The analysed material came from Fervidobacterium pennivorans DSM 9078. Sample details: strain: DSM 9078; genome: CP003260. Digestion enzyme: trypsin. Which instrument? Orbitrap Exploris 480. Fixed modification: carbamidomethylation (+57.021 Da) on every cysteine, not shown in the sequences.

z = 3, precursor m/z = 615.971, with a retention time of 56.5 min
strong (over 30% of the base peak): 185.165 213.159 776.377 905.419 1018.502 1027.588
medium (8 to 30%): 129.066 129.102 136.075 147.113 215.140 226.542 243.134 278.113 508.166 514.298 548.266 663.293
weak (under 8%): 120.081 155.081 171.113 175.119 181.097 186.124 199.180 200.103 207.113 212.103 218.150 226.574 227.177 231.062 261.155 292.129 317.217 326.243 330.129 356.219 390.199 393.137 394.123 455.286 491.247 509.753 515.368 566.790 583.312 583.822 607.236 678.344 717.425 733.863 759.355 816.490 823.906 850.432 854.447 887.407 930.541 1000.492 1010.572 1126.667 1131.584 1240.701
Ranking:
1. GAAYQFTEKDDFGVVAK [0.85]
2. something else [0.15]
Modified residues: none | Chemical formula: C84H124N20O27 | Explained intensity: 13% | Cleavages seen: 7 of 16 | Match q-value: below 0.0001 | Cleavage: one end was not made by the enzyme | Stretches of unproven order: G1-A2, Y4-Q5, F6-K9, D10-V14
Peak identities: y1+ 147.113, y2+ 218.150, y3+ 317.217, y8+ 850.432, y12++ 678.344, y14++ 823.906, b2+ 129.066, b3+ 200.103, y1-H2O+ 129.102, y13-NH3++ 733.863, imm. F 120.081, imm. Y 136.075